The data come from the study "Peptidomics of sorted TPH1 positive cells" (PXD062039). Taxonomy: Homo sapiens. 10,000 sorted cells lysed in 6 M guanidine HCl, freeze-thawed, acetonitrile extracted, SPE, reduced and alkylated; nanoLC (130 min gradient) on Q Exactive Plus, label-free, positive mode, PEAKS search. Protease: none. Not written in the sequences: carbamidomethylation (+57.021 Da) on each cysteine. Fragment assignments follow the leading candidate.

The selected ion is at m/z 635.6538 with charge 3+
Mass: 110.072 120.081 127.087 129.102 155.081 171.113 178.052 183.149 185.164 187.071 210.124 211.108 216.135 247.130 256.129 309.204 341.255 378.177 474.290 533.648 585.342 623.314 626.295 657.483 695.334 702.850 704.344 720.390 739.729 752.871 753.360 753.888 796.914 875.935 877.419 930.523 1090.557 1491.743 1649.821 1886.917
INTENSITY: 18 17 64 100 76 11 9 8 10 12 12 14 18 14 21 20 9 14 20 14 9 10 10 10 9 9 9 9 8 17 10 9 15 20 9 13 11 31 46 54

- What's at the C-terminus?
  Aspartate (D).

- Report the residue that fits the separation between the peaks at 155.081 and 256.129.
  The residue matching the gap of 101.048 is threonine (T), residue mass 101.048.

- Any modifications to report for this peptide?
  Yes, oxidation on M13.

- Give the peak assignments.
  y2 +LD = 247.130, y4 +KV = 474.290, y6 +M[Oxidation]V = 720.390, y8 +PL = 930.523, y9 +C = 1090.557, y13 = 1491.743, y14++ +T = 796.914, y15 +G = 1649.821, y16++ +T = 875.935, b2 +GP = 155.081, b3 +T = 256.129, a2 = 127.087, int(GE) = 187.071, int(SK) = 216.135, int(KVL) = 341.255, int(PLM[Oxidation]VK) = 585.342

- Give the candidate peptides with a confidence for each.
  GPTGTGESKCPLM[Oxidation]VKVLD
Match probability: 0.99

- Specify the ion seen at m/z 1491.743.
  The m/z 1491.743 peak is y13, meaning the last 13 residues (GESKCPLMVKVLD), charge 1+.